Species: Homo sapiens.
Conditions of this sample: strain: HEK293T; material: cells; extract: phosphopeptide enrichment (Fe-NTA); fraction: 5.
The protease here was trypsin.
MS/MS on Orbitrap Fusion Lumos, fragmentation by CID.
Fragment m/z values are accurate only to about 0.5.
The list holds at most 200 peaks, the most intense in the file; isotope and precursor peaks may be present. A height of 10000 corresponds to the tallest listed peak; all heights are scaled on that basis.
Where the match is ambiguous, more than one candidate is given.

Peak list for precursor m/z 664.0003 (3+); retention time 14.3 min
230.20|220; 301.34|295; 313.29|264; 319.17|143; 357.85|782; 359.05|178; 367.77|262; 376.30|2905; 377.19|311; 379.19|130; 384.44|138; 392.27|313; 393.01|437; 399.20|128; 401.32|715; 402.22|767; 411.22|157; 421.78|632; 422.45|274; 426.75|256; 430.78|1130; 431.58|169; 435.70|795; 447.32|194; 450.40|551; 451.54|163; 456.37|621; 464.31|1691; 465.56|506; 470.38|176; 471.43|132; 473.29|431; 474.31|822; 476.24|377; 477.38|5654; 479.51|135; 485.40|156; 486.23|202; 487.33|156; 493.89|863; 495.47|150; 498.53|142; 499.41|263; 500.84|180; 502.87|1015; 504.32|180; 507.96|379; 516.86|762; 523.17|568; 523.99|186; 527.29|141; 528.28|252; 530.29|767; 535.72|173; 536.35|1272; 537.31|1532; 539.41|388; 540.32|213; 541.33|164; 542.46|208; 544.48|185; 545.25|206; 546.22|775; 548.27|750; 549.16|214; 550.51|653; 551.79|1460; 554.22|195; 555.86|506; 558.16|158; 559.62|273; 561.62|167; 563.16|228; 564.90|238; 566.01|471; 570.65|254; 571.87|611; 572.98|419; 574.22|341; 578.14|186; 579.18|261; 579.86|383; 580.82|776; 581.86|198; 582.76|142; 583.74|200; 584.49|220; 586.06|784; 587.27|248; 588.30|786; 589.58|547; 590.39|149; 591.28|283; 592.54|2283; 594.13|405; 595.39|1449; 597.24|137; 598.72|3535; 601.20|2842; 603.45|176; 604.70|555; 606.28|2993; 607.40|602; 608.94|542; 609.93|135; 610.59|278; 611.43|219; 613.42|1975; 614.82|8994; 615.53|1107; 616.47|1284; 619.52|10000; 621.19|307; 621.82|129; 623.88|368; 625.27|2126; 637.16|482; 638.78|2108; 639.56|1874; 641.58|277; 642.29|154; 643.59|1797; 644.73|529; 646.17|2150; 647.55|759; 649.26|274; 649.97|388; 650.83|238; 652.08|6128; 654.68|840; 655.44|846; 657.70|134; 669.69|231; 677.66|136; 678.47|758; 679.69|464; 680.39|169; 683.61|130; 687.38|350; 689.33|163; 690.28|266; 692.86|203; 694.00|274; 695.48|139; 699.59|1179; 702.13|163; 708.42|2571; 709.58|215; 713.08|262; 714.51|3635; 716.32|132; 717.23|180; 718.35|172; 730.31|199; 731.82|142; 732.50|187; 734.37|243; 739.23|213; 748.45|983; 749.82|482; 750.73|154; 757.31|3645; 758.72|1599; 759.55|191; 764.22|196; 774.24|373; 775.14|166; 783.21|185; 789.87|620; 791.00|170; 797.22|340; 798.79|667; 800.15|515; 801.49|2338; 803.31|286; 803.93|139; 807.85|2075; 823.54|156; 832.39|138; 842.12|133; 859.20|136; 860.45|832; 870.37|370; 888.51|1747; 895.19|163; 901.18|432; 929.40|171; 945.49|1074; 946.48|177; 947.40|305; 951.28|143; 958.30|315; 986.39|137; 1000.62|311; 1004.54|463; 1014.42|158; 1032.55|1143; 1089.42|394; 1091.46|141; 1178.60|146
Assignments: y1+ = 376.30 | y2+ = 477.38 | y3+ = 606.28 | y4+ = 734.37 | y8++ = 551.79 | y9++ = 595.39 | y10++ = 638.78 | b3+ = 530.29 | b5+ = 714.51 | b6+ = 801.49 | b7+ = 888.51 | b8+ = 945.49 | b9+ = 1032.55 | b13++ = 757.31 | b14++ = 807.85 | y6-H3PO4+ = 860.45 | y6-H3PO4++ = 430.78 | y7-H3PO4++ = 474.31 | y8-H3PO4++ = 502.87 | b8-H2O++ = 464.31 | b10-H2O++ = 536.35 | b13-H3PO4++ = 708.42 | b13-H2O++ = 748.45 | y1+ isotope = 377.19 | y3+ isotope = 607.40 | b8+ isotope = 946.48
Peptide: [TMT6plex]-TAQALSSGSGS[Phospho]QETK[TMT6plex] (98%)
PTMs: a TMT 6/10/11-plex tag on the N-terminus, phosphorylation on S11 and a TMT 6/10/11-plex tag on K15 | Formula: C73[13C]8H139N20[15N]2O33P | Theoretical neutral mass: 1988.9822 Da | Precursor mass error: -1.6 ppm | Intensity explained: 31% | Bond coverage: 10 of 14 | From protein: Serine/threonine-protein kinase OSR1 (OXSR1, O95747) | Location: 417-431 | Organism: Homo sapiens | Precursor neutral mass: 1988.979 Da